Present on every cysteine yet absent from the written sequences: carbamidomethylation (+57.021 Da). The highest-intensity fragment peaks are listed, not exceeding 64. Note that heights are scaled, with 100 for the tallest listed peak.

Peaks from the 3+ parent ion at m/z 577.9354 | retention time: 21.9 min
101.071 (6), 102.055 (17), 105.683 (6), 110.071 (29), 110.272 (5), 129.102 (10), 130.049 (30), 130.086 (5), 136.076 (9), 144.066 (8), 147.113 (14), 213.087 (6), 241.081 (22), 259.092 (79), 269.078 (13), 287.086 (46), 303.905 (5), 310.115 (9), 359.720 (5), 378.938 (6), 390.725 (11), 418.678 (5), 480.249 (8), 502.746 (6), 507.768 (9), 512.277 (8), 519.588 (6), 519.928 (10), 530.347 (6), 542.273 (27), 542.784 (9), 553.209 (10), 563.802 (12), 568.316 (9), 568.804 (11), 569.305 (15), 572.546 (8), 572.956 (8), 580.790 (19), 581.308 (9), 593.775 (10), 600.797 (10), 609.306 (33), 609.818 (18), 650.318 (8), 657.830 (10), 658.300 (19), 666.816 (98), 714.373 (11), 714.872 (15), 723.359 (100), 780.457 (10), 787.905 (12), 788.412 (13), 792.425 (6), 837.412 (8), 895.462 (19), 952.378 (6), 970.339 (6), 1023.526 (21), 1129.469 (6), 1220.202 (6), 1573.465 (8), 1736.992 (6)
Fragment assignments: 147.113 is y1 +K; 530.347 is y4 +QRV; 390.725 is y6^2 +SY; 895.462 is y7 +D; 1023.526 is y8 +Q; 580.790 is y9^2 +H; 609.306 is y10^2 +G; 666.816 is y11^2 +D; 723.359 is y12^2 +I; 287.086 is b2 +[Acetyl]-DE; 952.378 is b8; 129.102 is y1-H2O; 130.086 is y1-NH3; 600.797 is y10-NH3^2; 658.300 is y11-NH3^2; 269.078 is b2-H2O; 130.049 is a1; 259.092 is a2; 310.115 is int DGH; 101.071 is Imm-Q; 102.055 is Imm-E; 110.071 is Imm-H; 136.076 is Imm-Y
First choice: [Acetyl]-DEIDGHQDSYQRVK - very high
Modifications: acetylation on the N-terminus
Molecular formula: C72H110N22O28
Calculated mass: 1730.7860 Da
Precursor error: -0.9 ppm
Explained intensity: 61%
Cleavages seen: 9 of 13
Protein match: Spectrin beta chain, erythrocytic (SPTB, P11277)
Position in protein: 1108-1121
Order not shown by the fragments: D1-E2, S9-Y10, Q11-V13

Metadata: Organism(s): Homo sapiens. The digest was prepared with trypsin. Ion dissociation was performed by HCD.